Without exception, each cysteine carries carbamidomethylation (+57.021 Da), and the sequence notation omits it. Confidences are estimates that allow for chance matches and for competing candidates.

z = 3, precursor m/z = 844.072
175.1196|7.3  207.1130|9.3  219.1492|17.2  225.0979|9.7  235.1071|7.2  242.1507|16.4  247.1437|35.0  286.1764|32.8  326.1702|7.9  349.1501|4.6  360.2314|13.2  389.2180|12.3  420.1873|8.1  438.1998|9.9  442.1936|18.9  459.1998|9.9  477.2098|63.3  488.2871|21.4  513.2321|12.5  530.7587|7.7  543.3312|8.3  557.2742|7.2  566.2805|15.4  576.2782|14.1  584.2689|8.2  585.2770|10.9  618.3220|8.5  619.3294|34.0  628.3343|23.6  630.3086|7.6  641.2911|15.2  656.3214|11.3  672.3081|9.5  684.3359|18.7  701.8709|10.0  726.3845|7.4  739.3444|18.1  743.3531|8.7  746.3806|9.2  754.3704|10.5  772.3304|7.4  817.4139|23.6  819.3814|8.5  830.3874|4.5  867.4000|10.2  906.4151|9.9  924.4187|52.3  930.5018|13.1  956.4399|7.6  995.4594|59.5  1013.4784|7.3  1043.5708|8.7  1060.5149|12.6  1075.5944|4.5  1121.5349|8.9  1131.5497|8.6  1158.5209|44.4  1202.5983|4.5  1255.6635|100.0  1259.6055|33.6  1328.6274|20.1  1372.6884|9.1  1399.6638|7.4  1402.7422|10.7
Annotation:
m/z 219.1492: a2
m/z 225.0979: internal-HS
m/z 235.1071: y2-H2O
m/z 242.1507: internal-LQ
m/z 247.1437: b2
m/z 349.1501: internal-GQY
m/z 360.2314: b3
m/z 389.2180: internal-FLQ
m/z 420.1873: internal-YAGQ
m/z 442.1936: internal-PSEQ
m/z 459.1998: y4-H2O
m/z 477.2098: y4
m/z 488.2871: b4
m/z 513.2321: internal-PSEQA
m/z 576.2782: y5
m/z 584.2689: internal-PSEQAA
m/z 619.3294: b5
m/z 739.3444: y6
m/z 867.4000: y7
m/z 906.4151: y8-H2O
m/z 924.4187: y8
m/z 956.4399: y18++
m/z 995.4594: y9
m/z 1060.5149: b9
m/z 1131.5497: b10
m/z 1158.5209: y10
m/z 1202.5983: b11
m/z 1259.6055: b12
m/z 1328.6274: y12
m/z 1372.6884: b13
m/z 1399.6638: y13
ID: VFLQMPSEQAAGLYAGQYVHSSF
Probability correct: 99%
Modifications: none
Explained intensity: 57%
Source protein: Collagen alpha-1(VIII) chain (COL8A1, P27658)
Taxon: Homo sapiens

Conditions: Sample species: Homo sapiens. For these spectra the fragmentation method was HCD.